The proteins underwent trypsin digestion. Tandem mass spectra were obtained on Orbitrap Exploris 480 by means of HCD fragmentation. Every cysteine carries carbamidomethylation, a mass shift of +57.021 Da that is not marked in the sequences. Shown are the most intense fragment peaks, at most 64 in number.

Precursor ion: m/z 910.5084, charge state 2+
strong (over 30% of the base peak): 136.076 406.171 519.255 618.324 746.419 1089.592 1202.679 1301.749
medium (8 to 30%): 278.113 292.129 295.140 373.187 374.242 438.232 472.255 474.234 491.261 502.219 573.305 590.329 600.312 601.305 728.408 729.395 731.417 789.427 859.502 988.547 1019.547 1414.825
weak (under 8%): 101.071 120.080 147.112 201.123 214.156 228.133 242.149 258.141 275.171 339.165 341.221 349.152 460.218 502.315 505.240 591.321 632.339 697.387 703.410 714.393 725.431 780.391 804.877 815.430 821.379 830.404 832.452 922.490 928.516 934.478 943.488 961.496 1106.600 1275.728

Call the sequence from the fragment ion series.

In neutral form, the 2+ precursor at m/z 910.5084 has a mass of 1819.002 Da.

y ladder as read from the C-terminus, with water plus a proton (19.018) as the base:
y1 147.112: +128.094 = K
y2 275.171: +128.059 = Q
y3 374.242: +99.071 = V
y 746.419: +372.177 = perhaps W + W
y 859.502: +113.083 = L/I
y 988.547: +129.045 = E
y 1089.592: +101.045 = T
y 1202.679: +113.087 = L/I
y 1301.749: +99.070 = V
y 1414.825: +113.076 = L/I
Mass difference, last y ion to MH+: 405.18 = a gap (residues unknown)

From a start of one proton (1.007), the b ions read from the N-terminal end:
b 278.113: +277.106 = a gap consistent with N + Y
b 406.171: +128.058 = Q
b 519.255: +113.084 = L/I
b 618.324: +99.069 = V
b 832.452: +214.128 = a gap consistent with L/I + T
b 961.496: +129.044 = E

Sequence with mass gaps: {277.106}QLVLTEL{372.177}VQK. L = Leu or Ile.

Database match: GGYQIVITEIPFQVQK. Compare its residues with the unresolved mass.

277.106 Da is GGY, whose residues add up to 277.106.
372.177 Da is PFQ, whose residues add up to 372.180.
Peptide mass: 1818.988 Da (calculated).

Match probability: 0.90
Fragment assignments:
| m/z | ion |
|---|---|
| 101.071 | immonium Q |
| 120.080 | immonium F |
| 136.076 | immonium Y |
| 147.112 | y1 |
| 214.156 | int(QI-CO) |
| 228.133 | int(QV) |
| 242.149 | int(QI) |
| 258.141 | y2-NH3 |
| 275.171 | y2 |
| 278.113 | b3 |
| 292.129 | int(YQ) |
| 341.221 | int(QIV) |
| 349.152 | int(GYQ) |
| 373.187 | int(PFQ) |
| 374.242 | y3 |
| 406.171 | b4 |
| 472.255 | int(PFQV) |
| 491.261 | a5 |
| 519.255 | b5 |
| 590.329 | a6 |
| 600.312 | b6-H2O |
| 618.324 | b6 |
| 632.339 | y5-NH3 |
| 729.395 | y6-NH3 |
| 746.419 | y6 |
| 815.430 | b8-NH3 |
| 832.452 | b8 |
| 859.502 | y7 |
| 943.488 | b9-H2O |
| 961.496 | b9 |
| 988.547 | y8 |
| 1089.592 | y9 |
| 1202.679 | y10 |
| 1301.749 | y11 |
| 1414.825 | y12 |